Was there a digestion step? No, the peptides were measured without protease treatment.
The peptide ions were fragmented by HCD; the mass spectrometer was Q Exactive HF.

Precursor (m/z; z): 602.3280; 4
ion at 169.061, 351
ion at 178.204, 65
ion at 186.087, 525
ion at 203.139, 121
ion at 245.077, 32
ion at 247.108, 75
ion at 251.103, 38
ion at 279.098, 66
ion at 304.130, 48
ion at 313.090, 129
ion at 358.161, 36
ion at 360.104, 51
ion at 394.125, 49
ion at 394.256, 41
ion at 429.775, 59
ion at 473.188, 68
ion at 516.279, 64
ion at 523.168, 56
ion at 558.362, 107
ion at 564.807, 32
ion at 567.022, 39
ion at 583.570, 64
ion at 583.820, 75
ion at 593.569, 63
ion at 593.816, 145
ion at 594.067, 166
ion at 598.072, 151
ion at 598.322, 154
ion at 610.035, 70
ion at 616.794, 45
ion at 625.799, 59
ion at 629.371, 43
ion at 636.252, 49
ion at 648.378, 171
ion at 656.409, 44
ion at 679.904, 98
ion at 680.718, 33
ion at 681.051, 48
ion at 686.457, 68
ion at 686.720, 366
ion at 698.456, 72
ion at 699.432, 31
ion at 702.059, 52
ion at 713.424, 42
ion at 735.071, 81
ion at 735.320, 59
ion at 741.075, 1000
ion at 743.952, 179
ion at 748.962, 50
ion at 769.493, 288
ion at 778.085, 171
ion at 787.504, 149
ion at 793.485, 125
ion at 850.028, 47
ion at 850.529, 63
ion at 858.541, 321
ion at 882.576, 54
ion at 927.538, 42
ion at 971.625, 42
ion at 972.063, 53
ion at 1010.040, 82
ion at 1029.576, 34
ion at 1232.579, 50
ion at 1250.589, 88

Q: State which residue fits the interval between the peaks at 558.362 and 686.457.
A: The match is lysine (K): gap 128.095, residue mass 128.095.

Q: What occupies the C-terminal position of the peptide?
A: Alanine, symbol A.

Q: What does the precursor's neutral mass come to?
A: A neutral mass of 2405.283 Da follows from (m/z − 1.00728) × 4.

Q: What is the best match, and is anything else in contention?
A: GQYDDELVKTANTIATKGKGILA
Assignment confidence: firm

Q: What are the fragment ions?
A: 169.061: b2-NH3; 186.087: b2; 203.139: y2; 245.077: int DE; 251.103: int YD-CO; 279.098: int YD; 358.161: int DEL; 360.104: int DDE; 394.125: int YDD; 394.256: y8²⁺; 429.775: y9²⁺; 473.188: int DDEL; 523.168: int YDDE; 558.362: y6; 567.022: y17³⁺; 598.072: parent-NH3⁴⁺; 598.322: parent-NH3⁴⁺ M+1; 610.035: y18³⁺; 648.378: y19³⁺; 679.904: y14²⁺; 686.457: y7; 686.720: y20³⁺; 741.075: y21³⁺; 743.952: y15²⁺; 769.493: y8-H2O; 787.504: y8; 793.485: y16²⁺; 850.028: y17²⁺; 850.529: y17²⁺ M+1; 858.541: y9; 971.625: y10; 972.063: y19²⁺; 1029.576: y20²⁺

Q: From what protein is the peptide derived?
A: Fructose-bisphosphate aldolase (PHYPA_023284, A0A2K1J1I1), residues 44 to 66.

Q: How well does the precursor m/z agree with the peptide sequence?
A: From the calculated m/z, 602.3273, an error of +1.1 ppm follows.